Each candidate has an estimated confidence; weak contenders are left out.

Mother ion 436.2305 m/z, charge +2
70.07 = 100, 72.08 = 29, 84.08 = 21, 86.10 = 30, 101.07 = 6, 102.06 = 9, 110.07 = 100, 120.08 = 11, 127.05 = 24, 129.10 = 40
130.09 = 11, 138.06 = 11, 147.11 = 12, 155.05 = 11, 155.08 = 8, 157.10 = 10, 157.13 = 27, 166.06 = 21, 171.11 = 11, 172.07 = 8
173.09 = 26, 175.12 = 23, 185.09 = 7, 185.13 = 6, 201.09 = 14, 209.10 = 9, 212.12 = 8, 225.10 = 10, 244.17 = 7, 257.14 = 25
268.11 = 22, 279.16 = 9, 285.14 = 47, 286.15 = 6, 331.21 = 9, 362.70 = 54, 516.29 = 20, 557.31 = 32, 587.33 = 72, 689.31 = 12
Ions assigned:
| m/z | ion |
|---|---|
| 72.08 | V immonium |
| 101.07 | Q immonium |
| 110.07 | H immonium |
| 120.08 | F immonium |
| 175.12 | y1 |
| 209.10 | int(HA) |
| 257.14 | a2 |
| 285.14 | b2 |
| 286.15 | y2-NH3 |
| 362.70 | y6(2+) |
| 516.29 | y4 |
| 587.33 | y5 |
First choice: FHANVQR (99%)
Modifications: none
Elemental formula: C38H58N14O10
Share of listed intensity explained: 44%
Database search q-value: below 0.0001
From protein: Ribosomal protein S15 (FUG_LOCUS562327, A0A2H3HJT3)
Position in protein: 181-187
Residues the ladder does not order: N4-Q6

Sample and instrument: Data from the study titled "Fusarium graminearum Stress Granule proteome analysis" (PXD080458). Organism of origin: Fusarium graminearum. Digest: trypsin. Tandem mass spectra were obtained on Q Exactive.